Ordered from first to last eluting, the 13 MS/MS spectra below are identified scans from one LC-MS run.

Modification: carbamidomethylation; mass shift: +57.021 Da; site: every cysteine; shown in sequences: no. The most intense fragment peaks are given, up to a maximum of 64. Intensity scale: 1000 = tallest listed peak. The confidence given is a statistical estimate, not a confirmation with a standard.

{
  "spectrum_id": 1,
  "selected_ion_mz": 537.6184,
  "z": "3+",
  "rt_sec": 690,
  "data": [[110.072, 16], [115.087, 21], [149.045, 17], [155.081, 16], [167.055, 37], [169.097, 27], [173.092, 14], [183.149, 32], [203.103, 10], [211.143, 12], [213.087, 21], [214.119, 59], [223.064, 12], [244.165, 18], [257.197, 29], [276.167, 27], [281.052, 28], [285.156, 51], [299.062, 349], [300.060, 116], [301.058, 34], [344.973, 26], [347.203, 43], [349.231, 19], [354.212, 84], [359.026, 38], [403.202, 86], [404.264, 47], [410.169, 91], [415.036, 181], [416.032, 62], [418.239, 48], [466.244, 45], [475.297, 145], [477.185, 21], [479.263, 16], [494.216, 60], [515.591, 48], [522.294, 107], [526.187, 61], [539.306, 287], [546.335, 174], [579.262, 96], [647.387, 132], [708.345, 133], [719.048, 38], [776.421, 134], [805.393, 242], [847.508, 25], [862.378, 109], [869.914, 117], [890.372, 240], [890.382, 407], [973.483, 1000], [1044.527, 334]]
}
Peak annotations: [(466.24, "y4"), (708.35, "y8"), (805.39, "y9"), (403.20, "y9 2+"), (973.48, "y11"), (1044.53, "y12"), (214.12, "b3"), (285.16, "b4"), (115.09, "a2"), (354.21, "int APGK")]
Call: AAAAPGKAPAPGGGAAGYR (0.90)
Modifications: none | Calculated monoisotopic mass: 1609.8325 Da | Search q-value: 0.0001
Likely interfering peptide: ADSHDVHGAPLGPDETAATRK, 4+, precursor 537.01. Ions: y3 404.26, y4 475.30, b5 526.19, y5 546.34, y6 647.39, b9 890.37

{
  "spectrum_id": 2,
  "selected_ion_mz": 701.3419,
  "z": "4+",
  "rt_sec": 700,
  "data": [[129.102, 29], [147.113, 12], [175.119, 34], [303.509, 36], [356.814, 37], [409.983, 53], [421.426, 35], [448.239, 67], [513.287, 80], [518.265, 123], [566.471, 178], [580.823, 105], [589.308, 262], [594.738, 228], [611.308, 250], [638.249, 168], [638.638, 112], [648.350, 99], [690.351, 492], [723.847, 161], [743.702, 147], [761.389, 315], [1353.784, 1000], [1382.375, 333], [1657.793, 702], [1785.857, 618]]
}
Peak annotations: [(175.12, "y1"), (518.27, "y5"), (589.31, "y6"), (690.35, "y7"), (761.39, "y8"), (1657.79, "b15"), (1785.86, "b16"), (638.64, "b17 3+")]
Call: KLEPIEEDTAHHGAEQQQATAAGSQR (0.90)
Modifications: none | Calculated monoisotopic mass: 2801.3329 Da | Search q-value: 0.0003

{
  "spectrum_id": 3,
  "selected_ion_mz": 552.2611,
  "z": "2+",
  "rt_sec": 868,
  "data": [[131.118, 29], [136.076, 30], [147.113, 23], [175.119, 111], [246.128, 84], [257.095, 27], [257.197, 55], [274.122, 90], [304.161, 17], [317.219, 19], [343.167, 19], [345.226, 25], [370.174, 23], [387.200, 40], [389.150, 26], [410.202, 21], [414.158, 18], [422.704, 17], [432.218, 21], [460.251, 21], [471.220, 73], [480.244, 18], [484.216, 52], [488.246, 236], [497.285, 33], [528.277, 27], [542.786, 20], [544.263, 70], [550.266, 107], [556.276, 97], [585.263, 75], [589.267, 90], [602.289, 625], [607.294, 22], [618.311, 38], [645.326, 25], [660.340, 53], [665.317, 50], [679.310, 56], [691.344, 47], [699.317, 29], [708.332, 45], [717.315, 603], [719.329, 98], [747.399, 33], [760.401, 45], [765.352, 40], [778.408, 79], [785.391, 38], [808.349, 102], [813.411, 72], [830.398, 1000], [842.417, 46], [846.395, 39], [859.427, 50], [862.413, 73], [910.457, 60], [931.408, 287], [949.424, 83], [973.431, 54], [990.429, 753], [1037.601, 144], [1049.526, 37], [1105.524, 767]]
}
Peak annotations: [(175.12, "y1"), (304.16, "y2"), (488.25, "y4"), (602.29, "y5"), (717.32, "y6"), (830.40, "y7"), (990.43, "y8"), (274.12, "b2"), (471.22, "y4-NH3"), (585.26, "y5-NH3"), (246.13, "a2"), (389.15, "int CLD"), (414.16, "int DNPS")]
Call: ICLDNPSER (0.99)
Modifications: only the fixed ones | Calculated monoisotopic mass: 1102.5077 Da | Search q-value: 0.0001

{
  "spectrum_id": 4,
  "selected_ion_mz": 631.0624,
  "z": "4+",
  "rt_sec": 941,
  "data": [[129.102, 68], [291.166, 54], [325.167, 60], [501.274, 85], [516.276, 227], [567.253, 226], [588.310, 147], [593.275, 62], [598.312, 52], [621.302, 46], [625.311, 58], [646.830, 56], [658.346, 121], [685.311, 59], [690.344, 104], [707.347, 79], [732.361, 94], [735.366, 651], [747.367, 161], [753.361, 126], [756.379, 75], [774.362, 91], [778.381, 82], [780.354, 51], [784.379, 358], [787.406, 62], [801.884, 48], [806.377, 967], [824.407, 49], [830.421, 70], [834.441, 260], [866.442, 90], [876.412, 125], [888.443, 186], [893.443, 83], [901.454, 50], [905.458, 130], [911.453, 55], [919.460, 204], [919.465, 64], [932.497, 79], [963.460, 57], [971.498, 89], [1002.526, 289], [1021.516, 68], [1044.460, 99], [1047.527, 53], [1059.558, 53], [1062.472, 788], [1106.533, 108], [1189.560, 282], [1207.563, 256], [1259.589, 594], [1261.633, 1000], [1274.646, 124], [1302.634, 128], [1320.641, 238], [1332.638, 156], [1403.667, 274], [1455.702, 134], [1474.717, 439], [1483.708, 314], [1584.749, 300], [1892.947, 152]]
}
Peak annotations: [(291.17, "y3"), (516.28, "y5"), (690.34, "y7"), (747.37, "y8"), (876.41, "y9"), (1062.47, "y11"), (1332.64, "y14"), (1403.67, "y15"), (1474.72, "y16"), (801.88, "y17 2+"), (567.25, "b5"), (806.38, "b8"), (919.47, "b9"), (1047.53, "b10"), (129.10, "y1-H2O"), (1044.46, "y11-H2O"), (1584.75, "y17-H2O"), (901.45, "b9-H2O"), (778.38, "a8")]
Call: DLSHNPAALQAAAAKGEEGSSPQSGK (0.90)
Modifications: none | Calculated monoisotopic mass: 2520.2205 Da | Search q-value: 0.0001

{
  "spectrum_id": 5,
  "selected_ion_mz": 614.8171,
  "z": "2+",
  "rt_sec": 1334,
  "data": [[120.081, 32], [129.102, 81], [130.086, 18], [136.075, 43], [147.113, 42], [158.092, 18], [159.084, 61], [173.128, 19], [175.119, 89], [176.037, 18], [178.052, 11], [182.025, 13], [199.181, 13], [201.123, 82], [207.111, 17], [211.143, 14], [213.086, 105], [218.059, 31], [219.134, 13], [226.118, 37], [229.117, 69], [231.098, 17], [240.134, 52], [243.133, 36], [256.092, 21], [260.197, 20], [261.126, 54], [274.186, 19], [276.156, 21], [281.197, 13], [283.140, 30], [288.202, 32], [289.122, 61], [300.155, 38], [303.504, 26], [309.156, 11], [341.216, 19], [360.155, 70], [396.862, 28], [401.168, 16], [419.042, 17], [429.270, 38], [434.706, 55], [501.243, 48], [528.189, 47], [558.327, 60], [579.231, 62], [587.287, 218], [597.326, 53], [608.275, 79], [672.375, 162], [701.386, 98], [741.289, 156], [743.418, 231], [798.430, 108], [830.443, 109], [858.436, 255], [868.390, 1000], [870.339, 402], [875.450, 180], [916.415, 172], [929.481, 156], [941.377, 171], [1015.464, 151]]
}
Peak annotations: [(175.12, "y1"), (274.19, "y2"), (558.33, "y6"), (672.38, "y8"), (743.42, "y9"), (858.44, "y10"), (929.48, "y11"), (229.12, "b2"), (300.16, "b3"), (158.09, "y1-NH3"), (201.12, "a2")]
Call: DLAADAGGAAAAVR (0.99)
Modifications: none | Calculated monoisotopic mass: 1227.6208 Da | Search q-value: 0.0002

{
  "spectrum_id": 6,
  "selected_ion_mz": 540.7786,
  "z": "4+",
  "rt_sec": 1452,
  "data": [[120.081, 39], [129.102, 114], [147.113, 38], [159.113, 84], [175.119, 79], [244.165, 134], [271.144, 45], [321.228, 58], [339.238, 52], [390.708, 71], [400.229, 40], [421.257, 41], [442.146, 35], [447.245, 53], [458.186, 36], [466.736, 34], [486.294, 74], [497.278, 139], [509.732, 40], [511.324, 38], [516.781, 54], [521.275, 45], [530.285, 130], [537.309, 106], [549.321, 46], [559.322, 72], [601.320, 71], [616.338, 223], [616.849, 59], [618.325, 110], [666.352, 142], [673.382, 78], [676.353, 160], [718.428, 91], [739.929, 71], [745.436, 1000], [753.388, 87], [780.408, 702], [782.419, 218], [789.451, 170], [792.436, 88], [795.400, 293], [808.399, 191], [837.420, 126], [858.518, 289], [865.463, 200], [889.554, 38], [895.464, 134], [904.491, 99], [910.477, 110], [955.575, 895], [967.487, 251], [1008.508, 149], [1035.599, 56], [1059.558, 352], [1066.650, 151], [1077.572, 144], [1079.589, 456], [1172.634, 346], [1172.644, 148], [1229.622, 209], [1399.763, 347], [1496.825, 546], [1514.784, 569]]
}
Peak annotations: [(147.11, "y1"), (244.17, "y2"), (486.29, "y4"), (601.32, "y5"), (1059.56, "y9"), (530.29, "y9 2+"), (1172.64, "y10"), (1399.76, "y13"), (1496.83, "y14"), (792.44, "y15 2+"), (129.10, "y1-H2O"), (521.28, "y9-H2O 2+"), (159.11, "a2")]
Call: SVSDTSSPGAVLGCLKDNKPK (0.90)
Modifications: only the fixed ones | Calculated monoisotopic mass: 2159.0892 Da | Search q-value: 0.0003

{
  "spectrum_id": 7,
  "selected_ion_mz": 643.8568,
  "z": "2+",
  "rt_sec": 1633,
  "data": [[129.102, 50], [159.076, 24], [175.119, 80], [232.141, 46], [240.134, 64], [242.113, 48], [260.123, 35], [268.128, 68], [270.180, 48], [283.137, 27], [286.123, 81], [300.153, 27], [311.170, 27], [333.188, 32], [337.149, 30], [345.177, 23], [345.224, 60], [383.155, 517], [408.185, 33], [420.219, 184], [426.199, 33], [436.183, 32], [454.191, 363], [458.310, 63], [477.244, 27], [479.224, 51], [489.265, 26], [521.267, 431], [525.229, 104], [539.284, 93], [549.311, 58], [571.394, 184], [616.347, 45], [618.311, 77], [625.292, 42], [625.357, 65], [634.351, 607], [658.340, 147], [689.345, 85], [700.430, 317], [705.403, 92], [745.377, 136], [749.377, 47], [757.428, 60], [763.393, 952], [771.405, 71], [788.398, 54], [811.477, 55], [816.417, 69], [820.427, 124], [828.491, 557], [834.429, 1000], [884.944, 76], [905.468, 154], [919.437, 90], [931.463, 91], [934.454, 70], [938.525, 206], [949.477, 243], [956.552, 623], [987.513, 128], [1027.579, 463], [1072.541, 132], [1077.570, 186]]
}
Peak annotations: [(175.12, "y1"), (232.14, "y2"), (345.22, "y3"), (458.31, "y4"), (571.39, "y5"), (700.43, "y6"), (828.49, "y7"), (956.55, "y8"), (1027.58, "y9"), (159.08, "b2"), (260.12, "b3"), (811.48, "y7-NH3"), (938.53, "y8-H2O"), (242.11, "b3-H2O")]
Call: SATAQQELLLGR (0.99)
Modifications: none | Calculated monoisotopic mass: 1285.6990 Da | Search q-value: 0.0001

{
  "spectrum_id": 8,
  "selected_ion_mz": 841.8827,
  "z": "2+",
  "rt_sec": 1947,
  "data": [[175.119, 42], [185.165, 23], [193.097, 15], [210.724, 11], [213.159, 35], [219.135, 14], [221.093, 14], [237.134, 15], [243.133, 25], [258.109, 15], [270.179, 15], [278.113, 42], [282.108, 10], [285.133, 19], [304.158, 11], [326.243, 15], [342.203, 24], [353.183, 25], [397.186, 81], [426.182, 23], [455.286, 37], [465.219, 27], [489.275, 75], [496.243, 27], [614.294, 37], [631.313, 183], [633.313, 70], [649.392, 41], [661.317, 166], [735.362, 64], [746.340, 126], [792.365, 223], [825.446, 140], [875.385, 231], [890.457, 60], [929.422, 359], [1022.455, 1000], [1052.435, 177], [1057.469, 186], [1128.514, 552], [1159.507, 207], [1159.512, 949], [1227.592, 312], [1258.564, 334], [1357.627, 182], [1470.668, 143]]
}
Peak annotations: [(175.12, "y1"), (631.31, "y6"), (746.34, "y7"), (875.39, "y8"), (1022.46, "y9"), (1159.51, "y10"), (1258.56, "y11"), (221.09, "b2"), (278.11, "b3"), (661.32, "b6"), (1052.44, "b9"), (614.29, "y6-NH3"), (193.10, "a2"), (633.31, "a6"), (237.13, "int VH"), (258.11, "int AAD"), (285.13, "int HF")]
Call: GYGFVHFEDQAAADR (0.99)
Modifications: none | Calculated monoisotopic mass: 1681.7485 Da | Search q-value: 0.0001
Likely interfering peptide: LVLEVAQHMGDNTVR, 2+, precursor 841.44. Ions: b2 213.16, b3 326.24, b4 455.29, y4 489.28, y7 792.37, y8 929.42, y10 1128.51, y11 1227.59

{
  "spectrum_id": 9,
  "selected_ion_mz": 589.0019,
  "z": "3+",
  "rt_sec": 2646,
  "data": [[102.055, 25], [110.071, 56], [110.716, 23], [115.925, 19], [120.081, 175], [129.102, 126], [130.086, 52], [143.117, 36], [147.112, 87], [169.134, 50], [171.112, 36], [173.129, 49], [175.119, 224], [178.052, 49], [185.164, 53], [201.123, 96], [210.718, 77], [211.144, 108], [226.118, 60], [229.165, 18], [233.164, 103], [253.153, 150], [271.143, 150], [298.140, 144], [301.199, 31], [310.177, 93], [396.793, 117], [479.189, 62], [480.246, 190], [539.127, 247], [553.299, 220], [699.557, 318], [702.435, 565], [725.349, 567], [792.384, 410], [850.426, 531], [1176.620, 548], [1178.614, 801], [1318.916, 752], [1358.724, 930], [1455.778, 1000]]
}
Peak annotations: [(175.12, "y1"), (702.44, "y6"), (1358.72, "y12"), (1455.78, "y13"), (211.14, "b2"), (480.25, "int PPGID"), (110.07, "imm(H)"), (120.08, "imm(F)")]
Call: LPVPPGIDHHPAFLVR (0.90)
Modifications: none | Calculated monoisotopic mass: 1763.9835 Da | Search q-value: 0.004

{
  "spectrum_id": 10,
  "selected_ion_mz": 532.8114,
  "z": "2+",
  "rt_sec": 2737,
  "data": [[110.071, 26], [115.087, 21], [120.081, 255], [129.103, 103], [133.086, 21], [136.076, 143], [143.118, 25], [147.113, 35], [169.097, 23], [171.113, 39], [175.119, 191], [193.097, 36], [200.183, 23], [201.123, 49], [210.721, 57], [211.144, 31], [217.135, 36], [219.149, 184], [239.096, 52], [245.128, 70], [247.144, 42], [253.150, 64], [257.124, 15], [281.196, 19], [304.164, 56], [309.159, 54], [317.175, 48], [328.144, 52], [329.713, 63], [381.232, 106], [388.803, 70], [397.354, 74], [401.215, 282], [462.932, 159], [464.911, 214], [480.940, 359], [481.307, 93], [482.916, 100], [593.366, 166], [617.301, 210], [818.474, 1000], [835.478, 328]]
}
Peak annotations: [(147.11, "y1"), (593.37, "y5"), (381.23, "y7 2+"), (818.47, "y8"), (247.14, "b2"), (304.16, "b3"), (401.22, "b4"), (129.10, "y1-H2O"), (219.15, "a2"), (143.12, "int LG-CO"), (169.10, "int PA"), (171.11, "int LG"), (120.08, "imm(F)"), (136.08, "imm(Y)")]
Call: FVGPALGLYK (0.95)
Modifications: none | Calculated monoisotopic mass: 1063.6066 Da | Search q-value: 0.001

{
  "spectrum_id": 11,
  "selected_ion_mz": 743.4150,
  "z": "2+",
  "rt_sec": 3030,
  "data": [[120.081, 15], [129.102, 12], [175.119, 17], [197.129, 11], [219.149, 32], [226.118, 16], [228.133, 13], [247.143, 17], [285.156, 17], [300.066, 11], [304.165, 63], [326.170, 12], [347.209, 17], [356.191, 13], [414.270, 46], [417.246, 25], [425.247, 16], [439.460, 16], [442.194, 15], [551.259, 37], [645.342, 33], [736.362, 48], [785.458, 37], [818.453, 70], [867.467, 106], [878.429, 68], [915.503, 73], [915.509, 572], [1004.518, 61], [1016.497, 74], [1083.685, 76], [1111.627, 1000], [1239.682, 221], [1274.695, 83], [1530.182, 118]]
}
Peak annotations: [(175.12, "y1"), (818.45, "y7"), (915.51, "y8"), (1111.63, "y10"), (1239.68, "y12"), (247.14, "b2"), (304.17, "b3"), (219.15, "a2"), (197.13, "int PV"), (226.12, "int GAP"), (228.13, "int VGA"), (120.08, "imm(F)")]
Call: FVGAPVPCGVIITR (0.90)
Modifications: only the fixed ones | Calculated monoisotopic mass: 1484.8174 Da | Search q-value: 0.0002

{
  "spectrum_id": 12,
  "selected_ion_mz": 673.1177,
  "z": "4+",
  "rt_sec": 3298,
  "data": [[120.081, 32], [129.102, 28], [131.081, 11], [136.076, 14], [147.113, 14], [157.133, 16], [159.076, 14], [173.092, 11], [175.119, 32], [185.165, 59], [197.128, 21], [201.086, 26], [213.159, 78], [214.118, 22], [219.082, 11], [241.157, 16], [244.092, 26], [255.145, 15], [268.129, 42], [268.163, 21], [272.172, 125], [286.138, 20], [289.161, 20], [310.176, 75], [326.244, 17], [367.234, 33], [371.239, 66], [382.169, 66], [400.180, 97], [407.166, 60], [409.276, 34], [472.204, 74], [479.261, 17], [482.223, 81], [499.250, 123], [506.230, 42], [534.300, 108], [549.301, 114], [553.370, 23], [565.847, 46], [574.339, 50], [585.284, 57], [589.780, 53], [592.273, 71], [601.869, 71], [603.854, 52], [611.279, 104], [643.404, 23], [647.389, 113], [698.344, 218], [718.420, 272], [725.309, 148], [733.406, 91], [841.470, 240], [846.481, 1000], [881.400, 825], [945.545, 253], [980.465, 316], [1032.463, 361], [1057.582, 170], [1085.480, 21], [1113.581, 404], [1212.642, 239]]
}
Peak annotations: [(147.11, "y1"), (310.18, "y2"), (482.22, "y4"), (725.31, "y6"), (881.40, "y8"), (980.47, "y9"), (213.16, "b2"), (326.24, "b3"), (129.10, "y1-H2O"), (409.28, "b4-H2O"), (846.48, "b16-H2O 2+"), (185.17, "a2"), (173.09, "int TA"), (214.12, "int VN"), (244.09, "int NE"), (400.18, "int GVNE"), (120.08, "imm(F)"), (136.08, "imm(Y)")]
Call: VLITAPAKDKDIPTFVVGVNEGDYK (0.90)
Modifications: none | Calculated monoisotopic mass: 2688.4374 Da | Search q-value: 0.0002

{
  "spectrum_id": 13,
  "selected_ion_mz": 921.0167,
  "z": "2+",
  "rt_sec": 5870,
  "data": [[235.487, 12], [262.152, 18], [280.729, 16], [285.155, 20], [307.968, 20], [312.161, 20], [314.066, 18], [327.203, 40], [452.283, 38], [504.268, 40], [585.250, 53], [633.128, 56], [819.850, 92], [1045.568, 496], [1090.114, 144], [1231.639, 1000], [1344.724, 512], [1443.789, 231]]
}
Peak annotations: [(262.15, "y2"), (504.27, "y4"), (1045.57, "y9"), (1231.64, "y10"), (1344.72, "y11"), (1443.79, "y12"), (285.16, "int GLN"), (327.20, "int LNV")]
Call: LGLNVLWSNQVLELSR (0.90)
Modifications: none | Calculated monoisotopic mass: 1840.0207 Da | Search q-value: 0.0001

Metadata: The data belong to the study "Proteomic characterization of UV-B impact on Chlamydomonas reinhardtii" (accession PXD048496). Derived from Chlamydomonas reinhardtii. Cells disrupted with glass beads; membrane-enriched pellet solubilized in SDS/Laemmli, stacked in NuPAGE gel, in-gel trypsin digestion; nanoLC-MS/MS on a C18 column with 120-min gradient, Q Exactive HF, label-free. Sample conditions: material: cells, membrane-enriched pellet; treatment: UV-B; time: 16 h; medium: High Salt Medium. Digested with trypsin. The peptides were measured on Q Exactive HF.